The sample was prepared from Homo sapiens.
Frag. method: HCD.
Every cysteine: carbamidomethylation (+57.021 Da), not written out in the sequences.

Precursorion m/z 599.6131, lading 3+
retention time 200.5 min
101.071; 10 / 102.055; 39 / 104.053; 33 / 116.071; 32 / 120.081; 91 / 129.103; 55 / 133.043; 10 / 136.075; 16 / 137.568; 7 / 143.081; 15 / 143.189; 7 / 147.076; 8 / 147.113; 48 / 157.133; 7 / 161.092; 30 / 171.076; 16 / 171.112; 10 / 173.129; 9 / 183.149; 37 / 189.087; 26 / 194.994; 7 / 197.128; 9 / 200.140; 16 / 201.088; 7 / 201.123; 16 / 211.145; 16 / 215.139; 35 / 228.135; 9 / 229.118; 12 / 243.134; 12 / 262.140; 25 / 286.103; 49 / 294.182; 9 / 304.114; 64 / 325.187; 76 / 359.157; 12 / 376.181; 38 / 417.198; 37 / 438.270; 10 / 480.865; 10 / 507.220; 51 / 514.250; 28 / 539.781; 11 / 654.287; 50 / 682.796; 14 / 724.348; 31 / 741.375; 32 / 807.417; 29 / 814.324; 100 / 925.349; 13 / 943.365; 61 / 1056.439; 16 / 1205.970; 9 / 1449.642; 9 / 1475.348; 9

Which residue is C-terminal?
Lysine, symbol K.

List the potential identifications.
STDLPLNIECFMNDK
Match confidence: 0.99
Next best: none

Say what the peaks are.
102.055 [Imm-E]; 104.053 [Imm-M]; 120.081 [Imm-F]; 129.103 [y1-H2O]; 133.043 [Imm-C(cam)]; 147.113 [y1]; 161.092 [a2]; 171.076 [b2-H2O]; 183.149 [int LP-CO]; 189.087 [b2]; 200.140 [int LN-CO]; 201.123 [int DL-CO]; 211.145 [int LP]; 215.139 [int IE-CO]; 228.135 [int LN]; 229.118 [int DL]; 243.134 [int IE]; 262.140 [y2]; 286.103 [b3-H2O]; 304.114 [b3]; 325.187 [int PLN]; 359.157 [y3-NH3]; 376.181 [y3]; 417.198 [b4]; 438.270 [int LPLN]; 507.220 [y4]; 514.250 [b5]; 654.287 [y5]; 724.348 [b7-NH3]; 741.375 [b7]; 814.324 [y6]; 925.349 [y7-H2O]; 943.365 [y7]; 1056.439 [y8]

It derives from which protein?
Heat shock protein 105 kDa (HSPH1, Q92598), residues 281 to 295.

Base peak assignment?
m/z 814.324, ion y6, the last 6 residues (CFMNDK), charge 1+.